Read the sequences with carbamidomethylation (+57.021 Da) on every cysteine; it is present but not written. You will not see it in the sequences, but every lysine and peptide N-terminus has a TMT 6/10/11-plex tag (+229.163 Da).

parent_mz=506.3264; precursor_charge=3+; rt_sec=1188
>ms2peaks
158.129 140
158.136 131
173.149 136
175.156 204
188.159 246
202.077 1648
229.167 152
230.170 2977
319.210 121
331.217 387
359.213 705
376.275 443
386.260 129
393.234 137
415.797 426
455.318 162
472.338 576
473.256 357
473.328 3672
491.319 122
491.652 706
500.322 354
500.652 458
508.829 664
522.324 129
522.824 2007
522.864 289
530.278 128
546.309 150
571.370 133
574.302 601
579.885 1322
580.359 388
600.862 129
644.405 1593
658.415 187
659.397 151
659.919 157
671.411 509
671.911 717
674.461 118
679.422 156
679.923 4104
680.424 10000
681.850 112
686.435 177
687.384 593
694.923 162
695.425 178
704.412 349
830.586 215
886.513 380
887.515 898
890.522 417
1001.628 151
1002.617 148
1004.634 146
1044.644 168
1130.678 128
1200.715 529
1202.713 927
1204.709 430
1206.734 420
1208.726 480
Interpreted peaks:
mz,ion
230.170,whole tag
331.217,a(1)
359.213,b(1)
376.275,y(1)
415.797,y(3)++
455.318,y(2)-H2O
472.338,y(4)++
473.256,b(2)
473.328,y(2)
500.322,p-H2O+++
500.652,p-NH3+++
522.824,b(5)++
522.864,y(5)++
546.309,a(3)
571.370,y(6)-NH3++
574.302,b(3)
579.885,y(6)++
659.397,a(4)
686.435,NTLK internal
687.384,b(4)
830.586,y(3)
1044.644,b(5)
Candidates:
1) ENTLKPK | 99%
PTMs: only the fixed ones; Elemental formula: C60[13C]12H124N13[15N]3O18; Precursor error: -1.3 ppm; Intensity explained: 36%; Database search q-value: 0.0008

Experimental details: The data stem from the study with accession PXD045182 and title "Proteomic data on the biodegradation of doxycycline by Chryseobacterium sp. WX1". organism=Chryseobacterium sp. P567. Sample conditions: strain: WX1; material: cells; time: 24 h; medium: doxycycline degradation medium. Peptides were generated by digestion with trypsin. Acquisition details: instrument Orbitrap Exploris 480, fragmentation HCD.